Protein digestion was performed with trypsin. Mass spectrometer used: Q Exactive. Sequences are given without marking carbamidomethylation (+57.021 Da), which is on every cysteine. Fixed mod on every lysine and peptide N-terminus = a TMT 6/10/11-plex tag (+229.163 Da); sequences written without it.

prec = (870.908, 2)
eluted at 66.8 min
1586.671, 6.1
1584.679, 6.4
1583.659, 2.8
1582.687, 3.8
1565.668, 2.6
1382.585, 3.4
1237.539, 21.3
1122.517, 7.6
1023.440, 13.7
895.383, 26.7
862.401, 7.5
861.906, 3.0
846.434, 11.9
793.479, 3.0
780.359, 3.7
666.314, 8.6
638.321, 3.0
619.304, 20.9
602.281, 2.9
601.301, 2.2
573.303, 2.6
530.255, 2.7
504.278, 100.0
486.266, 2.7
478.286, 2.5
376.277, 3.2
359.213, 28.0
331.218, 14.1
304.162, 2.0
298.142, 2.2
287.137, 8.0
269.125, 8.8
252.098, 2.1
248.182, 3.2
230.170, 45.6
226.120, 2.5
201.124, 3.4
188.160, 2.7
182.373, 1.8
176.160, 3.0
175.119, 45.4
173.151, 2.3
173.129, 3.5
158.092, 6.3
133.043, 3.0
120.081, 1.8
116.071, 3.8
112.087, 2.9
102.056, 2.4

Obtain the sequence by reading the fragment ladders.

Precursor (2+) at m/z 870.908: neutral mass 1739.801 Da.

y series, C-terminal residue first, counted from water plus a proton (19.018):
y1 175.119: +156.101 = R
y2 304.162: +129.043 = E
y4 504.278: +200.116 = a gap that may be L/I + S, or T + V (this step gives no order)
y5 619.304: +115.026 = a mass that would fit D
y7 846.434: +227.130 = a gap that may be A + R, or L/I + N, or Q + V (this step gives no order)
Interval from the last y ion to the full peptide (MH+): 894.37 = a stretch of undetermined residues

b ions: N-terminus first, starting mass one proton (1.007):
b1 359.213: +358.206 = E with the terminal +229.16
b3 666.314: +307.101 = a gap that may be C(+57.02) + F (this step gives no order)
b4 780.359: +114.045 = N
b5 895.383: +115.024 = D
b6 1023.440: +128.057 = Q
b7 1122.517: +99.077 = V
b8 1237.539: +115.022 = a mass that would fit D

Reading, N- to C-terminus: E[307.101 Da]NDQV[115.022 Da][200.116 Da]ER (unresolved stretches are given as masses).

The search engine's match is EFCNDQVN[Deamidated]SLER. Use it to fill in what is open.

- FC[Carbamidomethyl]: calculated 307.099, observed 307.101
- N[Deamidated]: calculated 115.027, observed 115.022
- SL: calculated 200.116, observed 200.116
Whole peptide: calculated 1739.799 Da, measured 1739.801.

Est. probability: 99%
Ions assigned:
- y1, 175.119
- y2, 304.162
- y4, 504.278
- y5, 619.304
- y7, 846.434
- b1, 359.213
- b3, 666.314
- b4, 780.359
- b5, 895.383
- b6, 1023.440
- b7, 1122.517
- b8, 1237.539
- y1-NH3, 158.092
- y2-NH3, 287.137
- y4-H2O, 486.266
- y5-H2O, 601.301
- y5-NH3, 602.281
- a1, 331.218
- a2, 478.286
- a3, 638.321
- precursor-H2O++, 861.906
- precursor-NH3++, 862.401
- int(SL-CO), 173.129
- int(SL), 201.124
- imm. E, 102.056
- imm. R-NH3, 112.087
- imm. F, 120.081
- imm. C(cam), 133.043
- tag ion, 230.170